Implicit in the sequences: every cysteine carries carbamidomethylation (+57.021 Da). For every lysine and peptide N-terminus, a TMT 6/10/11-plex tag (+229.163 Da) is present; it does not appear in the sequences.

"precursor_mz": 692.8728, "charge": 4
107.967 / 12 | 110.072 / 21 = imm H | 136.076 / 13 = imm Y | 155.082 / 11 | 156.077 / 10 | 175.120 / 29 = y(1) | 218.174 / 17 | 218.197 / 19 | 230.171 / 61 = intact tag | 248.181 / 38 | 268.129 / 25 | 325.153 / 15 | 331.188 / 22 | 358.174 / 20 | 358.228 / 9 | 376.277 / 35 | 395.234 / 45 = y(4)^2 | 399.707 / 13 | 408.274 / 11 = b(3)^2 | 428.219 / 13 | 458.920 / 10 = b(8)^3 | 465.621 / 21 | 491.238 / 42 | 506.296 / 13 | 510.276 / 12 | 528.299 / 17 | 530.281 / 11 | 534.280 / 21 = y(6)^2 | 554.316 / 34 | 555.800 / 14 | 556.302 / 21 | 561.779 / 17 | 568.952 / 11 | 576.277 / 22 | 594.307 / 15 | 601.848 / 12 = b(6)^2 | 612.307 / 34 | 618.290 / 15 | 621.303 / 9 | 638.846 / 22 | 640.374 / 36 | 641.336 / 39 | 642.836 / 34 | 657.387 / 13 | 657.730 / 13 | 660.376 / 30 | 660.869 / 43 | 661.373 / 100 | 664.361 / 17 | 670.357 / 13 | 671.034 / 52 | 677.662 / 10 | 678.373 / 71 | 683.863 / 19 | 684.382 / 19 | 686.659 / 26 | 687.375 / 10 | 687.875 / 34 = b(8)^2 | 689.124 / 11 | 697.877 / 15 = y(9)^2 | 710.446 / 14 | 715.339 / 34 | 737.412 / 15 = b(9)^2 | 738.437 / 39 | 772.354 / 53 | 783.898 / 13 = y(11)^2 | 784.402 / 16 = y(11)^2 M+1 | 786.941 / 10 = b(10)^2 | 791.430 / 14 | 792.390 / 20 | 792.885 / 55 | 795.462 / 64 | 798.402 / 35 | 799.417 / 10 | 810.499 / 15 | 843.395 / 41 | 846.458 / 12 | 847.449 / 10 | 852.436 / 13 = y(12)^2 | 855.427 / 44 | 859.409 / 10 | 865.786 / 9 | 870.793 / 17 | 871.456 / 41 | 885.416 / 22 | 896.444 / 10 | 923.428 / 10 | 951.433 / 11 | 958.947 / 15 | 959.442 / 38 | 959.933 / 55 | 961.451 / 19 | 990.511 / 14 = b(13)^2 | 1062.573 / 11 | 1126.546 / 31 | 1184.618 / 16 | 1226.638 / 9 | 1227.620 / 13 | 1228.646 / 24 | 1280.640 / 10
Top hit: KVEYSHGDVVEYDCKPR [good, 90%]
Mass error: +1.8 ppm
Matched intensity: 15%
Bond coverage: 9 of 16
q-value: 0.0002
Measured neutral mass: 2767.462 Da

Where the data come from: Sample species: Rattus norvegicus. Enzyme used for proteolysis: trypsin. Acquisition details: instrument Q Exactive HF, fragmentation HCD.